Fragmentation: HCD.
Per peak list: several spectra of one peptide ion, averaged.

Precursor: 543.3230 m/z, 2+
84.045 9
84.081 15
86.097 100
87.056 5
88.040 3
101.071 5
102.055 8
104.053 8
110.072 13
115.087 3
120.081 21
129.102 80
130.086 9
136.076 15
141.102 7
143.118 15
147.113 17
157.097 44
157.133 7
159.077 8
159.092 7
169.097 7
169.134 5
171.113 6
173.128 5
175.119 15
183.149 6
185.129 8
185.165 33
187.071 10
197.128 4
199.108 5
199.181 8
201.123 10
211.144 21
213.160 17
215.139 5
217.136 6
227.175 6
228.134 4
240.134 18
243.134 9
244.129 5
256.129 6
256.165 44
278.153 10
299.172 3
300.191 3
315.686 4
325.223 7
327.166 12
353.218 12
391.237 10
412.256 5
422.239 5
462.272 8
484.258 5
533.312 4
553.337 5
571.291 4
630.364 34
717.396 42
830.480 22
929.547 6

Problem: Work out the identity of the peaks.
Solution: {"y1": 147.11, "y2": 278.15, "y3": 391.24, "y4": 462.27, "y5": 533.31, "y6": 630.36, "y6++": 315.69, "y7": 717.40, "y8": 830.48, "y9": 929.55, "b2": 157.10, "b3": 256.17, "b6": 553.34, "y1-NH3": 130.09, "a2": 129.10, "PA-CO internal": 141.10, "AL-CO internal": 157.13, "PA internal": 169.10, "LS-CO internal": 173.13, "AL internal": 185.13, "VL-CO internal": 185.17, "LS internal": 201.12, "VL internal": 213.16, "PAA internal": 240.13, "SPA internal": 256.13, "VLS internal": 300.19, "SPAA internal": 327.17, "PAAL internal": 353.22, "PAALM internal": 484.26, "Imm-K-NH3": 84.08, "Imm-L/I": 86.10, "Imm-M": 104.05}

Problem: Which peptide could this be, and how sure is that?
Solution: GVVLSPAALMK
Confidence: confident, 99%